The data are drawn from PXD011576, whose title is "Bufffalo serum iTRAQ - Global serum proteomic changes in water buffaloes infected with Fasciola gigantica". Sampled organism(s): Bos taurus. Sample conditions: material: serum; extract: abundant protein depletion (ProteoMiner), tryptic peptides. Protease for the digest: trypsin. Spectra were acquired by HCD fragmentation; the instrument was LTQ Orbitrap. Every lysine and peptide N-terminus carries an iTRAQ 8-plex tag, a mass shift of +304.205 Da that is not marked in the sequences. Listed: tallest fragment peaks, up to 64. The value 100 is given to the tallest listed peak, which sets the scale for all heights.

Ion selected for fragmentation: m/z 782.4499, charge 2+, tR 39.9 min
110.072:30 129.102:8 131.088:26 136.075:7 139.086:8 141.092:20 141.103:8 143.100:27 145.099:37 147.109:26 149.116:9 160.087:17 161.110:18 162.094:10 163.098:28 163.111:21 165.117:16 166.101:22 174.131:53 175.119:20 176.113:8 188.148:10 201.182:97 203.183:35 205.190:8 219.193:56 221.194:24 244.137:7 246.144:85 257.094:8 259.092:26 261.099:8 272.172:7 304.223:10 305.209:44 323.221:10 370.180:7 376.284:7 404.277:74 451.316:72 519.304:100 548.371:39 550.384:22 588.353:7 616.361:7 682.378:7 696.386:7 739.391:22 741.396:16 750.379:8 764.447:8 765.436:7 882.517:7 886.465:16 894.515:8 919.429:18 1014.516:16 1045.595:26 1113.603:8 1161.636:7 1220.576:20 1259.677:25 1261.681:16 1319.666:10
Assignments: y1 +K (451.316); y2 +V (550.384); y6 (1045.595); b1 +V (404.277); b2 +D (519.304); b3 +Y (682.378); b4 +G (739.391); b5 +F (886.465); b6 +Q (1014.516); b7 +V (1113.603); a1 (376.284); Imm-Y (136.075)
Best hit: VDYGFQVK, high, 99%
Formula: C59[13C]14H114N16[15N]2O19
Calculated monoisotopic mass: 1562.8918 Da
Precursor error: -4.2 ppm
Share of listed intensity explained: 26%
Cleavages seen: 7 of 7
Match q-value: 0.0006
Observed mass: 1562.885 Da
Residues whose order the peaks leave open: none